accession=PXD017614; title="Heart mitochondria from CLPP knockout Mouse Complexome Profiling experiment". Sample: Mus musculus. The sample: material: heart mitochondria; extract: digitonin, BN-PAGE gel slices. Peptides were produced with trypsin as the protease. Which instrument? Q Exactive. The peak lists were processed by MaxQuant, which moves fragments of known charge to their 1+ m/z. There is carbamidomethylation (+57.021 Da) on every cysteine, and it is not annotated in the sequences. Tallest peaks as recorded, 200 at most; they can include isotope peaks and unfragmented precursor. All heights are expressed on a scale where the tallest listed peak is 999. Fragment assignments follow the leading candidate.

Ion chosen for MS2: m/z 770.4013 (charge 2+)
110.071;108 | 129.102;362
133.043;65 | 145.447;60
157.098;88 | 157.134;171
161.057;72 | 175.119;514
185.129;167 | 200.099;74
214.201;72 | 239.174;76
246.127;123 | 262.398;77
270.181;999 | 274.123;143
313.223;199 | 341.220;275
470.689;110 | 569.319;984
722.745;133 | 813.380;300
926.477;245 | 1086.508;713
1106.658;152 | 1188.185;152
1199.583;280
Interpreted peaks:
b3 270.181
y5 569.319
y9 1086.508
y1 175.119
a2 129.102
y7 813.380
y10 1199.583
b4 341.220
y8 926.477
a4 313.223
int IA-CO 157.134
int IA 185.129
int LC 274.123
int LC-CO 246.127
imm H 110.071
b2 157.098
imm C(cam) 133.043
Putative peptide: GVIALCIEDGSIHR, 0.99
Mods: only the fixed ones; Calculated mass: 1538.7875 Da; Error: +0.3 ppm; Explained intensity: 85%; Bonds covered: 8 of 13; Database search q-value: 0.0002; Organism: Mus musculus; Order not shown by the fragments: G1-V2, E8-D9, G10-H13